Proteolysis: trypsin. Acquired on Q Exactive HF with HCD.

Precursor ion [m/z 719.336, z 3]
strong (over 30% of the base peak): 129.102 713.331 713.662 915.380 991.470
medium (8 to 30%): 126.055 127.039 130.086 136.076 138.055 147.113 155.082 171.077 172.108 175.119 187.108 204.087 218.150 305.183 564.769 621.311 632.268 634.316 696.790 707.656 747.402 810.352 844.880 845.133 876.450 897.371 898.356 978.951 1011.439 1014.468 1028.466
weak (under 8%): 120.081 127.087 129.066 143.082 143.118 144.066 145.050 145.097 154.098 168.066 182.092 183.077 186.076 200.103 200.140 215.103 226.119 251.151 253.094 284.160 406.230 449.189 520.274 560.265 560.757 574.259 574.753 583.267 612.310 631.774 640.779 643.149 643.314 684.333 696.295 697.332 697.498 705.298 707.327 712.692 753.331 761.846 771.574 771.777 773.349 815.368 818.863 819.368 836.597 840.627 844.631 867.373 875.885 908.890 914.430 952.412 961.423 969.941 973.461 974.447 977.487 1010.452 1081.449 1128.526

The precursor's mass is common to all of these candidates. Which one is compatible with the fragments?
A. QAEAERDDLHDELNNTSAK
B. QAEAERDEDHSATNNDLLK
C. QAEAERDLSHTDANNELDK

Final answer: A, QAEAERDDLHDELNNTSAK.

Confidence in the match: 99%
Fragment ions: 713.662: prec-NH3^3 | 713.331: prec-H2O^3 | 129.102: y1-H2O | 915.380: b8 | 991.470: y9 | 898.356: b8-NH3 | 147.113: y1 | 621.311: y11^2 | 130.086: y1-NH3 | 564.769: y10^2 | 1011.439: b9-NH3 | 1028.466: b9 | 632.268: b11-NH3^2 | 218.150: y2 | 876.450: y8 | 172.108: a2 | 696.790: b12-NH3^2 | 305.183: y3 | 978.951: y17^2 | 810.352: b14-NH3^2 | 634.316: y6 | 747.402: y7 | 1014.468: y18^2 | 897.371: b8-H2O | 631.774: b11-H2O^2 | 449.189: b8-H2O^2 | 251.151: internal LH | 705.298: b12^2 | 867.373: b15-NH3^2 | 200.103: b2 | 640.779: b11^2 | 914.430: y16^2 | 753.331: b13-NH3^2 | 696.295: b12-H2O^2 | 583.267: b10^2 | 253.094: internal HD | 183.077: b2-NH3 | 182.092: b2-H2O | 819.368: b14^2 iso1 | 1010.452: b9-H2O | 974.447: y9-NH3 | 1128.526: y10 | 520.274: y5 | 406.230: y4 | 818.863: b14^2 | 761.846: b13^2 | 574.753: b10-NH3^2 | 875.885: b15^2 | 973.461: y9-H2O | 200.140: y2-H2O | 612.310: y11-H2O^2 | 574.259: b10-H2O^2